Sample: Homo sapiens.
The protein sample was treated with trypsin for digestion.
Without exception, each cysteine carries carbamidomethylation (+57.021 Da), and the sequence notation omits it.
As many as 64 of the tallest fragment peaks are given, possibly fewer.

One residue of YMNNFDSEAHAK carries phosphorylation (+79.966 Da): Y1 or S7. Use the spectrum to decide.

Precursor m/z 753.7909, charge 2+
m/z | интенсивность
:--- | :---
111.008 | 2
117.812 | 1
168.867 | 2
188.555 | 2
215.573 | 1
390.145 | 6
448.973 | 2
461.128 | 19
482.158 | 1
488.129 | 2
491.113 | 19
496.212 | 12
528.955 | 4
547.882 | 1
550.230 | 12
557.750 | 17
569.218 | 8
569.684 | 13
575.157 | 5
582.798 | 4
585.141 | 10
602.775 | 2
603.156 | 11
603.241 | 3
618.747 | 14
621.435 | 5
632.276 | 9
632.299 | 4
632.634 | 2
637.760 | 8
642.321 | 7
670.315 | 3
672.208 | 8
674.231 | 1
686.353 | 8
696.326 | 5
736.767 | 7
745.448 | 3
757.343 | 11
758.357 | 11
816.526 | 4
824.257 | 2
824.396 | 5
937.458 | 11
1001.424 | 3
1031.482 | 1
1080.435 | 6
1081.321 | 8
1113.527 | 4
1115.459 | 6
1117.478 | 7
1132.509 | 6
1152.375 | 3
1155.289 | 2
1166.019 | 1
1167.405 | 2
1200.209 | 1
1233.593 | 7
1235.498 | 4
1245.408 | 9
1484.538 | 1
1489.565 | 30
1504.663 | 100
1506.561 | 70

Ion evidence (b4 at 603.156, y11(2+) at 632.276 and y7 at 757.343) fits Y1, not S7. The peptide is Y[+79.9663]MNNFDSEAHAK, with the modification on Y1.

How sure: confident, 99%
Ion assignments:
461.128 a3
557.750 y10-H2O(2+)
757.343 y7
603.156 b4
632.276 y11(2+)
1081.321 b8
642.321 y6
1132.509 y10
1115.459 y10-NH3
1001.424 y9-NH3
1152.375 b9